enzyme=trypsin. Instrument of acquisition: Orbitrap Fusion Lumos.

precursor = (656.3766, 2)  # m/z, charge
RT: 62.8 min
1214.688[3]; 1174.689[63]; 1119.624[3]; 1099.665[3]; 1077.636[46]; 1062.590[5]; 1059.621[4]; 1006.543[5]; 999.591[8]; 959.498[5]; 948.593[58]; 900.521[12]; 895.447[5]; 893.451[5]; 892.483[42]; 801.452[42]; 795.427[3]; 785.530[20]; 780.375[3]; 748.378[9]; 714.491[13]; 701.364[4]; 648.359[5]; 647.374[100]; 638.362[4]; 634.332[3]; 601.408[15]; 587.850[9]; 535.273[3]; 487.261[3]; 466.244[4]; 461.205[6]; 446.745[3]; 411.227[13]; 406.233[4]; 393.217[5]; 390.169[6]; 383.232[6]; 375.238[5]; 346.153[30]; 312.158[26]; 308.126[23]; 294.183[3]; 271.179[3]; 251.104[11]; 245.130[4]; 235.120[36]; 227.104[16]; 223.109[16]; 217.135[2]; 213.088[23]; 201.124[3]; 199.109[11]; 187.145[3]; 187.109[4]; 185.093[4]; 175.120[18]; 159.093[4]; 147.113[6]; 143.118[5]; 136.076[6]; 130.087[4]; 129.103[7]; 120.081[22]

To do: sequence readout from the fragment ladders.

The 2+ precursor ion, m/z 656.3766, has neutral mass 1310.739 Da.

y ions in order from the C-terminus, measured from water plus a proton (19.018):
y1 175.120: +156.102 = R
y ion 601.408: +426.288 = an open gap
y ion 714.491: +113.083 = L/I
y ion 785.530: +71.039 = A
y ion 948.593: +163.063 = Y
y ion 1077.636: +129.043 = E
y ion 1174.689: +97.053 = P
From the last y ion up to MH+: 137.06 = H

The steps fix HPEYAL{426.288}R, where a mass stands for residues that they leave open. L stands for leucine or isoleucine, which have the same mass.

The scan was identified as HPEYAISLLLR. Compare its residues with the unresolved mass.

SLLL accounts for the 426.288 gap (calc. 426.284).
Whole peptide: calculated 1310.735 Da, measured 1310.739.

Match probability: 0.99
Marked peaks:
m/z 136.076: Imm-Y
m/z 175.120: y1
m/z 199.109: int(PE-CO)
m/z 201.124: int(IS)
m/z 227.104: int(PE)
m/z 235.120: b2
m/z 271.179: y2-NH3
m/z 346.153: b3-H2O
m/z 390.169: int(PEY)
m/z 461.205: int(PEYA)
m/z 587.850: y10++
m/z 601.408: y5
m/z 647.374: parent-H2O++
m/z 714.491: y6
m/z 780.375: b7-H2O
m/z 785.530: y7
m/z 893.451: b8-H2O
m/z 948.593: y8
m/z 1006.543: b9-H2O
m/z 1059.621: y9-H2O
m/z 1077.636: y9
m/z 1119.624: b10-H2O
m/z 1174.689: y10
Probably mixed in: SYGIPFIETSAK (2+), giving y1 147.113, b2 251.104, b3 308.126, y4 406.233, y5 535.273, y6 648.359, y7 795.427, y8 892.483, y10 1062.590